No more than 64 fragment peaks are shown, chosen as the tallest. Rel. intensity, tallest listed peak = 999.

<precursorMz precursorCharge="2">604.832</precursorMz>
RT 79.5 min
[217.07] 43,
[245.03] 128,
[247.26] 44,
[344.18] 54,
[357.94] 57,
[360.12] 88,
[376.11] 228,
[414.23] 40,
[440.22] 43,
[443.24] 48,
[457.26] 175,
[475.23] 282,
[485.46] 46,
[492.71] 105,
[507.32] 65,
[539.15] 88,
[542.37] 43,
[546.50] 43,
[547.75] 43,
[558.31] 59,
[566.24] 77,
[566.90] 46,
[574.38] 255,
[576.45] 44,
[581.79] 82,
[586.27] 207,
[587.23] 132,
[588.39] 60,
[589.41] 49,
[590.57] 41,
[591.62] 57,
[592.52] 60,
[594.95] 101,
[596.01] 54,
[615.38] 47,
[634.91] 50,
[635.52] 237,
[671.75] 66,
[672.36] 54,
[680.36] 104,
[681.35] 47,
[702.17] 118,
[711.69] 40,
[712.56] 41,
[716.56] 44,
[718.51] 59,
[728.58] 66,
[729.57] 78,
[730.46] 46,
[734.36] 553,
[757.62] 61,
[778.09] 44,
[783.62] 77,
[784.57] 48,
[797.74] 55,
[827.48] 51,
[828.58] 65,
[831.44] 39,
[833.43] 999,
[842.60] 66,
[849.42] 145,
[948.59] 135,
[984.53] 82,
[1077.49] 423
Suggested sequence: FVIFQVVDEI (99%)
Formula: C59H89N11O16; Explained intensity: 51%; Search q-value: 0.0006; Source protein: 23S rRNA (Cytosine1962-C5)-methyltransferase (SAMN02745229_03055, A0A1M6B062); Species: Butyrivibrio fibrisolvens; Order taken from the database: F1-I3
Fragment matches: 360.12 b3, 376.11 y3, 457.26 y4-H2O, 475.23 y4, 507.32 b4, 574.38 y5, 702.17 y6, 734.36 b6, 831.44 y7-H2O, 833.43 b7, 849.42 y7, 948.59 b8, 1077.49 b9

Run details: Sample conditions: medium: YCFA medium. The protease used was trypsin. Fragment ions were generated by CID. Fragment m/z values are accurate only to about 0.5.